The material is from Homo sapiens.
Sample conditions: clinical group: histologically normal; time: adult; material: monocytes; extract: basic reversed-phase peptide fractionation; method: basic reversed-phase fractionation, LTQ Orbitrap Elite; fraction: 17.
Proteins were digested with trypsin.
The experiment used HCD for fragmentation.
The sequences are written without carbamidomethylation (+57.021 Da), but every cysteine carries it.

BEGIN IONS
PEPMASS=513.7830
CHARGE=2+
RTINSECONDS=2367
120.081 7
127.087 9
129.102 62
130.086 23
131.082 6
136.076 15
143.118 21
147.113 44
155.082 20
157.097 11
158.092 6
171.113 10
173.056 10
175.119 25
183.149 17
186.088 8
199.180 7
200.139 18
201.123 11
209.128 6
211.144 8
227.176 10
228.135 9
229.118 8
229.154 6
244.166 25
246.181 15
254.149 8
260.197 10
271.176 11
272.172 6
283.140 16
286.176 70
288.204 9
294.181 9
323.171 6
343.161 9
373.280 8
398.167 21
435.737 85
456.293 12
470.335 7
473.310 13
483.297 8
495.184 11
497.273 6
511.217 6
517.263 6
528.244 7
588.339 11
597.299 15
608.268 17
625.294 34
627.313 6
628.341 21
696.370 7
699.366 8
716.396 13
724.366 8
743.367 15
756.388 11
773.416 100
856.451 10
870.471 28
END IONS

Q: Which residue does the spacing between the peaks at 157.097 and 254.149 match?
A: Peak-to-peak difference 97.052; matches proline (P), residue mass 97.053.

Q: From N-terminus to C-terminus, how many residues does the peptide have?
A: Residues: 9.

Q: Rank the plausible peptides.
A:
- [+43.0058]-LPGQDNLVK | secure

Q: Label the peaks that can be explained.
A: 147.113 y1, 246.181 y2, 473.310 y4, 588.339 y5, 716.396 y6, 773.416 y7, 870.471 y8, 435.737 y8²⁺, 157.097 b1, 254.149 b2, 130.086 y1-NH3, 229.154 y2-NH3, 699.366 y6-NH3, 756.388 y7-NH3, 129.102 a1, 127.087 int. PG-CO, 155.082 int. PG, 158.092 int. GQ-CO, 186.088 int. GQ, 200.139 int. NL-CO, 228.135 int. NL, 283.140 int. PGQ, 343.161 int. DNL, 398.167 int. PGQD, 625.294 int. PGQDNL

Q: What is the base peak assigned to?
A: m/z 773.416 represents y7, namely the last 7 residues (GQDNLVK), charge 1+.

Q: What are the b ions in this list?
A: b1 and b2.